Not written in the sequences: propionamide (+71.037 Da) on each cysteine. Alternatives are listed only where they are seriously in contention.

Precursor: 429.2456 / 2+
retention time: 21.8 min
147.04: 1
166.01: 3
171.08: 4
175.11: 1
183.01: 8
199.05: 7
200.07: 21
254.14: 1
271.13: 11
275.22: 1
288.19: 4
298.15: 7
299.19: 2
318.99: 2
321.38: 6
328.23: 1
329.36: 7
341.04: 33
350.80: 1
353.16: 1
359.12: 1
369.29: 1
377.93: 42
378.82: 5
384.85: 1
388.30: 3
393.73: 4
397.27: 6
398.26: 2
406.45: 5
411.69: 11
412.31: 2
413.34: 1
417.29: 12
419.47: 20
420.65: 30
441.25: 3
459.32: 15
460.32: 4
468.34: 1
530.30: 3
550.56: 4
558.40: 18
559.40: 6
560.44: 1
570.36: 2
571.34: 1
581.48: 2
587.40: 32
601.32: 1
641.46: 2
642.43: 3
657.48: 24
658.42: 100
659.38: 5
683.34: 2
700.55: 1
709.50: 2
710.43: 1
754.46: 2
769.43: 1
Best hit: AQAGIEIR
Match probability: 0.99
Alternatives: none
Calculated monoisotopic mass: 856.4767 Da; Mass error: -0.0 ppm; Intensity explained: 40%; Cleavages seen: 6 of 7; Order not shown by the fragments: I7-R8
Assignments: 183.01 = b(2)-NH3, 200.07 = b(2), 271.13 = b(3), 288.19 = y(2), 393.73 = y(7)^2, 417.29 = y(3), 441.25 = b(5), 530.30 = y(4), 587.40 = y(5), 658.42 = y(6), 659.38 = y(6) iso1

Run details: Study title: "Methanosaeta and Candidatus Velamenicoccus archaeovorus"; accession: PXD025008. The sample: run type: fraction series; organism: Methanosaeta and Candidatus Velamenicoccus archaeovorus (enrichment culture); material: cells; medium: methanogenic medium with limonene as carbon source; extract: 10 000 S pellet (10kS cells); fraction: gel slice 04. For digestion, trypsin was used. These are CID spectra acquired on LTQ Orbitrap Velos. Fragment m/z values are accurate only to about 0.5.